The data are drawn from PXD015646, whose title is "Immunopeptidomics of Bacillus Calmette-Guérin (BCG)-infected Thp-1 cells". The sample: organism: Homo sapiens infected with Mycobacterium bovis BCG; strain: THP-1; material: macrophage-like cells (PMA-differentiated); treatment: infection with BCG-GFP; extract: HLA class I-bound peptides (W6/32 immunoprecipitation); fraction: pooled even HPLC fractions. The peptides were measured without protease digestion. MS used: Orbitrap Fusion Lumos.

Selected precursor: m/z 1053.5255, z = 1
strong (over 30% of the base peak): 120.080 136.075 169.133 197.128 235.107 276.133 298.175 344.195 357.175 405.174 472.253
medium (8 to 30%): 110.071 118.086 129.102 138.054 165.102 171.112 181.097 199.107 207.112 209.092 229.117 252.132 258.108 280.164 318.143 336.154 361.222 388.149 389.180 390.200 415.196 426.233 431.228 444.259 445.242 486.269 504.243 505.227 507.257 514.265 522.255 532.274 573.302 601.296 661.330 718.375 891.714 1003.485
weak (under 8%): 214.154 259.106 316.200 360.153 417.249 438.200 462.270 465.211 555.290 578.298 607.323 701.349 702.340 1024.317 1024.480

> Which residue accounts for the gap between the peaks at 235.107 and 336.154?
Gap 101.047: threonine (T), residue mass 101.048.

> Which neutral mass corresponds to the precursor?
Result 1052.518 Da; calc: (m/z − 1.00728) × 1.

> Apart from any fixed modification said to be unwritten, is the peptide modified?
Modifications to report: none.

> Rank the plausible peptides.
YATPVFQEV - 0.99

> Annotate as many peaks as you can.
120.080 Imm-F
344.195 internal PVF
472.253 internal PVFQ
136.075 Imm-Y
405.174 internal FQE
235.107 b2
357.175 y3-H2O
298.175 internal TPV
601.296 internal PVFQE
336.154 b3
718.375 y6
229.117 y2-H2O
280.164 internal TPV-H2O
514.265 b5-H2O
207.112 a2
661.330 b6-H2O
522.255 y4
505.227 y4-NH3
415.196 b4-H2O
445.242 internal TPVF
118.086 y1
532.274 b5
504.243 y4-H2O
701.349 y6-NH3

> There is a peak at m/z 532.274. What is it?
The peak at m/z 532.274 belongs to b5, i.e. the first 5 residues (YATPV), charge 1+.

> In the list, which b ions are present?
b2, b3 and b5.

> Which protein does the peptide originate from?
Allergin-1 (MILR1, Q7Z6M3, Homo sapiens), residues 313 to 321.

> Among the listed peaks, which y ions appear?
y1, y4 and y6.